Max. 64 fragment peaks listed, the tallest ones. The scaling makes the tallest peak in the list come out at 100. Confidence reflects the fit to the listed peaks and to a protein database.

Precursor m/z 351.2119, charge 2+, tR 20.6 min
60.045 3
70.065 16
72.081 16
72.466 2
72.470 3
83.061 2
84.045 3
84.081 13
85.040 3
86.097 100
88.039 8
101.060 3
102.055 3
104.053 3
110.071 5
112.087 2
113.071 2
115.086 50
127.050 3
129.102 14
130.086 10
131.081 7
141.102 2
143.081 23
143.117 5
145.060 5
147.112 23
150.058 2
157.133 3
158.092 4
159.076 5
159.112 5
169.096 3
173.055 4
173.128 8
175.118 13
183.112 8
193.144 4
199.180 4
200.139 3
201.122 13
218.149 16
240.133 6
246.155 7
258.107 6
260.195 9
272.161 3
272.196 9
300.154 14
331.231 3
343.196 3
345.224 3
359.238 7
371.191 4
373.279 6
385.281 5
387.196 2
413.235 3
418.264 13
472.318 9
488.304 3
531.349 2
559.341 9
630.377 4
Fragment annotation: imm(L/I) (86.10) | a2 (115.09) | b2 (143.08) | y1 (147.11) | ADL internal (300.15) | y1-H2O (129.10) | imm(K-NH3) (84.08) | y1-NH3 (130.09) | y2 (260.20) | y5 (559.34) | imm(D) (88.04) | AAD internal (258.11) | y3 (373.28) | y6 (630.38) | AADL internal (371.19) | y4 (488.30) | ADLL internal (413.24)
Leading candidate: AAADLLK
Probability: 0.70
Other contenders: AAVELAK, probability 0.20; AAVEALK, probability 0.05
Different peptides fit this precursor.
Observed mass: 700.409 Da

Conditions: The sample analysed here came from Nitrospira moscoviensis. Sample details: run type: fraction series; strain: M-1; genome: NZ_CP011801.1; material: cells; medium: NOB mineral salts medium with nitrite; setting: membrane bioreactor, steady state; extract: soluble protein fraction, high pH reversed-phase fractionated; fraction: high pH fraction 2. Peptides were generated by digestion with trypsin. Instrument used: Q Exactive.